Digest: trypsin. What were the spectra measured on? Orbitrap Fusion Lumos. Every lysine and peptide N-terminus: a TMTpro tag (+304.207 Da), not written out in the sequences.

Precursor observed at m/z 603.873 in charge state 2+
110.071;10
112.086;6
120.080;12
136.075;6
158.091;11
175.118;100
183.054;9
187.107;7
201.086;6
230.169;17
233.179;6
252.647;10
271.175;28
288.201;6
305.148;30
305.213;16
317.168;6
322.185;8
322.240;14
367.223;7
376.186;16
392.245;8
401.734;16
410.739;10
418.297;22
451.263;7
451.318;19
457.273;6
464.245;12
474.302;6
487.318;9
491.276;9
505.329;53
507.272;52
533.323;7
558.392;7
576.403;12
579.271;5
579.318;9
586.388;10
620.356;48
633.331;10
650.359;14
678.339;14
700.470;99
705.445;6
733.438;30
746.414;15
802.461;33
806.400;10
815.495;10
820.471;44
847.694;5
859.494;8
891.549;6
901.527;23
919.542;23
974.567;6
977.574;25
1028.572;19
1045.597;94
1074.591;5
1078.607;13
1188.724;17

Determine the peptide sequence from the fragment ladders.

The neutral mass calculated from the precursor m/z 603.873 and charge 2+ is 1205.731 Da.

y series, read from the C-terminus, beginning at water plus a proton (19.018):
y1 175.118: +156.100 = R
y2 288.201: +113.083 = L/I
y4 474.302: +186.101 = a gap that could be S + V
y6 700.470: +226.168 = perhaps L/I + L/I
y7 815.495: +115.025 = D
Step from the last y ion to MH+: 391.24 = S with the terminal +304.21

b ions: N-terminus first, starting mass one proton (1.007):
b1 392.245: +391.238 = S with the terminal +304.21
b2 507.272: +115.027 = D
b3 620.356: +113.084 = L/I
b4 733.438: +113.082 = L/I
b5 820.471: +87.033 = S
b6 919.542: +99.071 = V
Spacing between the final b ion and MH+ minus water: 269.19 = a gap that could be L/I + R

The spectrum is assigned to SDLISVLR, calculated mass 1205.730 Da. The mass differences alone cannot distinguish L from I.

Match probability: 99%
Identified fragments: immonium R-NH3 (112.09), y1-NH3 (158.09), y1 (175.12), int(SV) (187.11), y2-NH3 (271.18), y2 (288.20), whole tag (305.21), b1 (392.25), y4-NH3 (457.27), y4 (474.30), b2 (507.27), b3 (620.36), y6 (700.47), a4 (705.45), b4 (733.44), b5-H2O (802.46), y7 (815.50), b5 (820.47), a6 (891.55), b6-H2O (901.53), b6 (919.54)